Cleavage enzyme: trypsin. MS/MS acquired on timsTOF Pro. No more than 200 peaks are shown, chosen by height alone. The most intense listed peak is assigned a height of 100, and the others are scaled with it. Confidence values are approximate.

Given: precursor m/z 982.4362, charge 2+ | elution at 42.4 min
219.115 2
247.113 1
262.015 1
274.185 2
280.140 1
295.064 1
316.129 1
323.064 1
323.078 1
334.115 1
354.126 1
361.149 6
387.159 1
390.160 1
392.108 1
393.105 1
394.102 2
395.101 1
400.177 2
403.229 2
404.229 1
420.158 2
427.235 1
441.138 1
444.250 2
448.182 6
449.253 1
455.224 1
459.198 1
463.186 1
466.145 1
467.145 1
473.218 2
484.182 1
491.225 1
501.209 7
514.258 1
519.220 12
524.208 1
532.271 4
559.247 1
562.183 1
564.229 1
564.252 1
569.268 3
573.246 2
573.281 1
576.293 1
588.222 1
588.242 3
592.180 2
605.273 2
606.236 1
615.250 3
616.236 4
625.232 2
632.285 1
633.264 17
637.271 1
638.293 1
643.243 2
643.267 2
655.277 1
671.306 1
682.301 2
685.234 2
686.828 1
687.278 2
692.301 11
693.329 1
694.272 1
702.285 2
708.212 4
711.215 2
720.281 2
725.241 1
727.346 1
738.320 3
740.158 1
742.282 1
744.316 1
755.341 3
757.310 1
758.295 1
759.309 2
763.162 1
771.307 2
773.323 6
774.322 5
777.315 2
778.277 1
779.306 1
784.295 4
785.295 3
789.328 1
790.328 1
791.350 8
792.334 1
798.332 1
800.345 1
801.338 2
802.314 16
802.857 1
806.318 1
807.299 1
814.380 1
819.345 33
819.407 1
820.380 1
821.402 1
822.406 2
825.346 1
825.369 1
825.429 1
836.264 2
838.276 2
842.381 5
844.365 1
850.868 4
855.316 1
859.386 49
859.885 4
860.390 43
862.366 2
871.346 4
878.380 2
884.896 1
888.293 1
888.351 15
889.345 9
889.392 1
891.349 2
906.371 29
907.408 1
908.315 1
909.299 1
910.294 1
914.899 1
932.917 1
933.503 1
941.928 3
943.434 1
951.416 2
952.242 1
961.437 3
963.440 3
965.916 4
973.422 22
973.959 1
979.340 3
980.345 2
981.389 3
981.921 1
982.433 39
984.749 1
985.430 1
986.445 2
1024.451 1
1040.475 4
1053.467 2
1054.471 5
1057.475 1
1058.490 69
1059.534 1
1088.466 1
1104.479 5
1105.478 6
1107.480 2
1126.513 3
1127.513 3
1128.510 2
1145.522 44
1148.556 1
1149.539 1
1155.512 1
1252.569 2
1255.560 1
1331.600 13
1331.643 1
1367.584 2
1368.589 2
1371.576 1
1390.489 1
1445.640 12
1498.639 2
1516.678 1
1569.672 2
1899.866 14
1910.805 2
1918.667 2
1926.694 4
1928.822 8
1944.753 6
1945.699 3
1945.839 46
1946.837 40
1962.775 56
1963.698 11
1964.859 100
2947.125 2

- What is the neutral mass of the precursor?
  1962.858 Da, calculated as (m/z − 1.00728) × 2.

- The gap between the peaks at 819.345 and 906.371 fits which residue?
  Gap: 87.026 | Match: serine (S) | Residue mass: 87.032

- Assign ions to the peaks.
  274.185 is y2 +VR, 403.229 is y3 +E, 532.271 is y4 +E, 692.301 is y5 +C(+57.02), 961.437 is y8 +TPA, 1058.490 is y9 +P, 1145.522 is y10 +S, 1331.600 is y11 +W, 1445.640 is y12 +N, 1516.678 is y13 +A, 859.386 is y15²⁺ +NS, 247.113 is b2 +M(+15.99)V, 361.149 is b3 +N, 448.182 is b4 +S, 519.220 is b5 +A, 633.264 is b6 +N, 819.345 is b7 +W, 906.371 is b8 +S, 1104.479 is b10 +PT, 514.258 is y4-H2O, 842.381 is y7-H2O, 943.434 is y8-H2O, 1040.475 is y9-H2O, 1127.513 is y10-H2O, 564.252 is y10-H2O²⁺, 850.868 is y15-NH3²⁺, 455.224 is b5-CH4SO, 501.209 is b5-H2O, 569.268 is b6-CH4SO, 615.250 is b6-H2O, 616.236 is b6-NH3, 755.341 is b7-CH4SO, 801.338 is b7-H2O, 802.314 is b7-NH3, 1368.589 is b13-CH4SO, 219.115 is a2, 491.225 is a5, 605.273 is a6, 791.350 is a7, 878.380 is a8, 973.422 is precursor-H2O²⁺, 982.433 is precursor²⁺, 387.159 is internal NSAN, 459.198 is internal SANW, 404.229 is y3 iso1, 859.885 is y15²⁺ iso1, 1105.478 is b10 iso1, 1128.510 is y10-H2O iso1

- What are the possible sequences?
  - M(+15.99)VNSANWSPTPAC(+57.02)EEVR (0.99)

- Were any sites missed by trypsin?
  No, none.

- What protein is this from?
  Complement factor H (LOC110524788, A0A8C7PFF8, Oncorhynchus mykiss), residues 261 to 277; the same sequence is also encoded elsewhere (other genes: 2).

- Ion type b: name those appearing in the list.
  b2, b3, b4, b5, b6, b7, b8 and b10.

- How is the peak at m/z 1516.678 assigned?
  That's y13 at m/z 1516.678, in other words the last 13 residues (ANWSPTPACEEVR), charge 1+.